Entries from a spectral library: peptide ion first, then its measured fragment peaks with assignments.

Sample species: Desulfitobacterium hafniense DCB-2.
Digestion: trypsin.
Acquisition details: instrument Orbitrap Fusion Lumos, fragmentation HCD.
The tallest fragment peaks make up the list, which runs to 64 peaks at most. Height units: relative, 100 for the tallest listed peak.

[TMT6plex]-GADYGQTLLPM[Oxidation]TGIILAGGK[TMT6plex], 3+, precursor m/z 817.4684
136.076:9 <imm. Y>
153.103:5
178.252:53
181.098:11
186.088:4 <internal GQ>
212.104:5
230.171:31 <tag ion>
245.097:34 <internal PM[Oxidation]>
248.181:5
249.092:7 <internal M[Oxidation]T>
262.538:4
328.135:7 <internal PM[Oxidation]T-H2O>
330.236:5 <a(2)>
339.167:5
346.145:16 <internal PM[Oxidation]T>
347.177:12
359.139:7
376.278:14 <y(1)>
385.155:13
403.166:21 <internal PM[Oxidation]TG>
424.259:5
433.300:30 <y(2)>
443.970:5
452.254:7
452.725:18
462.230:6
473.259:36 <b(3)>
488.256:14
490.322:86 <y(3)>
498.240:5
509.765:5
516.251:27 <internal PM[Oxidation]TGI>
561.359:68 <y(4)>
565.337:6
601.341:4
629.336:5 <internal PM[Oxidation]TGII>
636.321:28 <b(4)>
665.219:4
674.443:49 <y(5)>
693.344:28 <b(5)>
702.759:5
787.527:35 <y(6)>
793.408:9 <a(6)>
799.509:5
821.403:40 <b(6)>
878.424:10
894.456:12 <a(7)>
904.441:37 <b(7)-H2O>
922.451:64 <b(7)>
957.633:11 <y(8)>
991.509:7
1007.541:16 <a(8)>
1017.525:24 <b(8)-H2O>
1035.535:65 <b(8)>
1058.680:13 <y(9)>
1120.626:12 <a(9)>
1148.620:100 <b(9)>
1238.770:25 <y(11)-CH4SO>
1239.408:5
1302.770:8 <y(11)>
1408.454:5
1500.297:5
1782.167:5
1896.537:6
Assignment confidence: secure

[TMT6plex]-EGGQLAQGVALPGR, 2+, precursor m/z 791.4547
113.063:6
119.635:6
120.318:6
120.899:6
131.994:7
139.341:7
146.636:7
156.480:6
175.120:29 <y(1)>
176.087:9
176.428:7
178.251:100
185.961:9
194.605:8
197.119:9
218.317:9
226.616:8
226.790:10
230.171:44 <tag ion>
249.863:9
283.149:9
312.168:48 <y(3)-NH3>
329.195:85 <y(3)>
331.220:27 <a(1)>
357.704:11
359.215:27 <b(1)>
383.461:9
393.223:17
425.124:11
428.591:11
442.280:13 <y(4)>
443.808:9
443.882:9
463.397:9
473.259:17 <b(3)>
485.766:40
496.853:10
513.318:17 <y(5)>
560.734:9
564.275:11
573.324:16 <a(4)>
601.318:59 <b(4)>
669.408:19 <y(7)>
714.402:38 <b(5)>
727.333:10
780.189:10
782.451:12 <precursor-H2O²⁺>
785.440:44 <b(6)>
797.466:17 <y(8)>
868.506:41 <y(9)>
913.499:32 <b(7)>
970.520:54 <b(8)>
1069.588:51 <b(9)>
1140.629:61 <b(10)>
1166.671:21 <y(12)>
1223.692:63 <y(13)>
1253.710:25 <b(11)>
1352.732:23
1409.762:19
1423.770:46
1424.771:61
1426.780:67
1452.255:10
1474.170:11
Assignment confidence: secure

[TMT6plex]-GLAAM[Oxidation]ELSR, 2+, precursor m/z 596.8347
102.056:3 <imm. E>
112.088:2 <imm. R-NH3>
115.087:2
116.071:2
158.093:7 <y(1)-NH3>
175.120:22 <y(1)>
178.256:2
188.161:2
201.125:1
213.088:3
226.120:2
230.172:16 <tag ion>
242.151:2
245.126:11 <y(2)-NH3>
259.198:3 <a(1)>
262.153:3 <y(2)>
284.126:2
287.194:11 <b(1)>
316.164:6
330.236:3
358.211:4 <y(3)-NH3>
372.283:12 <a(2)>
375.237:12 <y(3)>
377.721:2
388.266:2
400.279:11 <b(2)>
443.321:4 <a(3)>
471.316:18 <b(3)>
493.786:6
504.281:5 <y(4)>
514.359:3 <a(4)>
521.817:32
529.797:7
535.833:2
542.354:25 <b(4)>
555.831:5
559.287:4
564.836:100 <precursor-CH4SO²⁺>
587.318:2 <y(5)-CH4SO>
589.323:5
625.391:16 <b(5)-CH4SO>
630.324:5
658.355:5 <y(6)-CH4SO>
668.396:1
689.390:3 <b(5)>
700.423:4
726.439:7
729.393:7 <y(7)-CH4SO>
754.434:29 <b(6)-CH4SO>
818.433:4 <b(6)>
839.523:2
842.477:4 <y(8)-CH4SO>
867.518:5 <b(7)-CH4SO>
884.499:2
885.500:3
899.499:9
952.525:2
953.515:5
954.550:2 <b(8)-CH4SO>
956.523:3
970.536:28
971.536:32
973.546:16
974.544:17
Assignment confidence: secure

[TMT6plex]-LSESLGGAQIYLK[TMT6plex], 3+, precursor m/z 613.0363
101.072:10 <imm. Q>
133.062:3
136.077:27 <imm. Y>
141.067:4
173.130:2
176.161:2
186.089:6 <internal GGA>
188.161:2
196.146:4
197.130:5
200.104:11 <internal AQ>
203.115:2
214.156:6 <internal QI-CO>
224.141:2
228.136:2 <internal LGG>
230.172:32 <tag ion>
242.152:2 <internal QI>
249.161:12 <internal IY-CO>
257.126:4 <internal GAQ>
277.157:3 <internal IY>
314.148:4 <internal GGAQ>
314.681:2
315.262:6 <a(1)>
343.257:13 <b(1)>
357.226:2
371.224:5
376.279:84 <y(1)>
380.229:3
399.735:4
408.740:13
423.253:4
428.246:2
430.290:8 <b(2)>
437.251:8
438.285:2
472.771:2
489.364:81 <y(2)>
531.338:5 <a(3)>
541.323:3 <b(3)-H2O>
559.333:26 <b(3)>
610.344:3
618.371:7 <a(4)>
628.355:24 <b(4)-H2O>
646.366:60 <b(4)>
652.428:100 <y(3)>
676.392:2
713.445:3
731.456:11 <a(5)>
741.440:12 <b(5)-H2O>
759.451:27 <b(5)>
765.513:27 <y(4)>
798.462:2 <b(6)-H2O>
816.473:30 <b(6)>
845.500:5 <a(7)>
855.484:3 <b(7)-H2O>
873.494:76 <b(7)>
876.547:6 <y(5)-NH3>
893.573:4 <y(5)>
916.537:12 <a(8)>
944.532:38 <b(8)>
961.559:8
1044.597:7 <a(9)>
1072.592:35 <b(9)>
1185.676:2 <b(10)>
Assignment confidence: secure

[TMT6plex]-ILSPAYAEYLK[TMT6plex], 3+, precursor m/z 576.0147
102.056:6 <imm. E>
120.081:24
136.076:100 <imm. Y>
141.103:5
169.098:7
175.120:17
178.251:33
183.150:5
184.098:10
186.089:7
188.161:5
201.125:6
207.114:5
230.172:74 <tag ion>
235.109:5
241.084:8
259.141:5
273.214:5
301.209:7
304.152:7
315.262:5 <a(1)>
343.257:15 <b(1)>
354.168:8
358.231:11
376.278:81 <y(1)>
386.263:5
400.278:6
414.294:11
447.316:6
448.279:8
455.284:9
456.341:9 <b(2)>
489.363:30 <y(2)>
513.362:10
525.364:5 <b(3)-H2O>
527.378:10
543.375:25 <b(3)>
548.277:11
557.328:7
568.369:9
608.318:9
627.452:5
628.364:11
642.432:9
652.428:19 <y(3)>
655.404:6
656.422:15
659.433:15
683.468:8 <a(5)>
684.472:15
711.465:42 <b(5)>
738.441:6
781.468:6 <y(4)>
782.474:7
794.398:7
811.530:7
812.531:20
813.535:28
874.532:5 <b(6)>
875.535:6 <b(6) M+1>
891.453:6
892.452:6
987.439:5
1074.606:6 <b(8)>
Assignment confidence: secure